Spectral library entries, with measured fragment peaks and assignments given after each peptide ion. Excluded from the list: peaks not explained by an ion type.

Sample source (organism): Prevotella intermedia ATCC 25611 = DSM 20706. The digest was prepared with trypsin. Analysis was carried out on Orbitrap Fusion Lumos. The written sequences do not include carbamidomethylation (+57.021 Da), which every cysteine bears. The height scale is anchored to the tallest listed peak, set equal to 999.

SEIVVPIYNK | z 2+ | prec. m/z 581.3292
86.096 (221) imm(L/I)
129.102 (105) y1-H2O
136.075 (121) imm(Y)
147.112 (77) y1
171.149 (38) int(VV-CO)
183.149 (61) int(PI-CO)
185.164 (127) int(IV-CO)
189.087 (381) a2
199.144 (25) int(VV)
211.144 (103) int(PI)
213.160 (212) int(IV)
217.082 (843) b2
261.156 (134) y2
278.112 (35) int(YN)
296.196 (33) int(VVP)
302.171 (48) a3
310.211 (36) int(VPI)
312.153 (31) b3-H2O
312.228 (27) int(IVV)
317.681 (37) y5++
330.166 (501) b3
374.208 (118) int(PIY)
401.238 (30) a4
407.193 (36) y3-NH3
424.219 (275) y3
429.234 (141) b4
473.274 (30) int(VPIY)
488.250 (60) int(PIYN)
537.303 (40) y4
617.331 (65) y5-NH3
634.355 (999) y5
733.423 (393) y6
832.492 (249) y7
945.576 (147) y8
Posterior probability: 0.99

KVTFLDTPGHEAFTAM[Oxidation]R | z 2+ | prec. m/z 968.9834
175.118 (140) y1
200.175 (48) a2
329.218 (73) b3
362.207 (66) int(TFL)
430.240 (61) y4-CH4SO
448.291 (58) a4
476.286 (41) b4
477.235 (73) int(TFLD)
534.763 (53) y10-CH4SO++
561.376 (104) a5
566.762 (88) y10++
589.370 (78) b5
617.288 (45) y11++
648.346 (116) y6-CH4SO
704.397 (101) b6
712.341 (76) y6
777.388 (96) y7-CH4SO
805.444 (90) b7
823.403 (78) y15-CH4SO++
841.390 (50) y7
855.401 (91) y15++
914.449 (90) y8-CH4SO
936.984 (445) precursor-CH4SO++
959.978 (80) precursor-H2O++
971.467 (138) y9-CH4SO
1035.464 (49) y9
1068.520 (999) y10-CH4SO
1132.519 (405) y10
1169.569 (418) y11-CH4SO
1233.575 (144) y11
1284.595 (462) y12-CH4SO
1348.594 (152) y12
1397.679 (299) y13-CH4SO
1443.731 (48) b13
1461.675 (71) y13
1544.752 (111) y14-CH4SO
1645.797 (116) y15-CH4SO
Posterior probability: 0.99